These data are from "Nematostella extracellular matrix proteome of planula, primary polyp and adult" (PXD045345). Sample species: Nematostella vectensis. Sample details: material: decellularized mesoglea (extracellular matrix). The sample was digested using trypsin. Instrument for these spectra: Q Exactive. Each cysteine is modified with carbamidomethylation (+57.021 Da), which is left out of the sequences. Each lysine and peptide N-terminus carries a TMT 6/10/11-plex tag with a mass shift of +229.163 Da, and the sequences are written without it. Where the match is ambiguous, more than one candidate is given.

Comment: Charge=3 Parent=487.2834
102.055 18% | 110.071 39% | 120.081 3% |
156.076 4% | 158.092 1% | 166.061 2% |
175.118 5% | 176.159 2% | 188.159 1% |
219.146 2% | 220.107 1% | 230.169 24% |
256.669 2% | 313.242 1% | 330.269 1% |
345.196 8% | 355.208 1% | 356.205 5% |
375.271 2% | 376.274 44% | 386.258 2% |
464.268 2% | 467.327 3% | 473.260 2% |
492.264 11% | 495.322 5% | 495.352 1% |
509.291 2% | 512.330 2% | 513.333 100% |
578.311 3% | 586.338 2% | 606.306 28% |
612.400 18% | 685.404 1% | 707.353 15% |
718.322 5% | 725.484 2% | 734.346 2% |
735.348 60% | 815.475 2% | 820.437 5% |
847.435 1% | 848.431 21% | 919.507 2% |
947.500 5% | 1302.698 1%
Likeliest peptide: DFNELVHK (0.99)
Calculated mass: 1458.8237 Da | Bond coverage: 7 of 7 | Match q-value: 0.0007 | Protein: Glutathione synthetase (NEMVEDRAFT_v1g130991, A7STC4) | Residues: 70-77 | Order not shown by the fragments: none
Identified fragments: 513.33 is y2; 735.35 is b4; 376.27 is y1; 110.07 is imm(H); 606.31 is b3; 230.17 is tag ion; 848.43 is b5; 102.06 is imm(E); 612.40 is y3; 707.35 is a4; 492.26 is b2; 345.20 is b1; 820.44 is a5; 718.32 is b4-NH3; 947.50 is b6; 495.32 is y2-H2O; 120.08 is imm(F); 578.31 is a3; 464.27 is a2; 725.48 is y4; 919.51 is a6